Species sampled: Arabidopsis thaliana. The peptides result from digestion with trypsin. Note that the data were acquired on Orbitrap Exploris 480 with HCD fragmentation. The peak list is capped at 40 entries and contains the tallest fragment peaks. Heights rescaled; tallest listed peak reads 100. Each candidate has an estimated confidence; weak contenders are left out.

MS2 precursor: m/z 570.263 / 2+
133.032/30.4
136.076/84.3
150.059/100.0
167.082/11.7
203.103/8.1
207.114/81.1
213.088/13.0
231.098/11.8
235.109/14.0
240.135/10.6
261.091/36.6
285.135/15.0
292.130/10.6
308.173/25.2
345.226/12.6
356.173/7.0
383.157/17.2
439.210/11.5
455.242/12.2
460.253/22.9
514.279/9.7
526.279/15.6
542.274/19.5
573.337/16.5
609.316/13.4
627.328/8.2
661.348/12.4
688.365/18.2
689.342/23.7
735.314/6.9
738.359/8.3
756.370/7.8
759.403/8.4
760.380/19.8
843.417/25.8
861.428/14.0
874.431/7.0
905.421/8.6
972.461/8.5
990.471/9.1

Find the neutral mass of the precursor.
Applying (m/z − 1.00728) × 2 yields 1138.511 Da.

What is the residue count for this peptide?
Residues: 10.

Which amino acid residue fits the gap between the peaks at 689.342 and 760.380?
It works out to 71.038, which fits alanine (A) (residue mass 71.037).

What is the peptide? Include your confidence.
AYGIHFATEM
Probability correct: 0.99

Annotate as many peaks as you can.
imm Y: 136.08
y1: 150.06
internal TE-CO: 203.10
a2: 207.11
internal TE-H2O: 213.09
internal TE: 231.10
b2: 235.11
y2-H2O: 261.09
internal HF: 285.14
b3: 292.13
internal GIH: 308.17
internal HFA: 356.17
internal GIHF: 455.24
a5: 514.28
b5: 542.27
a6: 661.35
b6: 689.34
y6: 735.31
b7: 760.38
b8-H2O: 843.42
b8: 861.43
y8: 905.42
b9-H2O: 972.46
b9: 990.47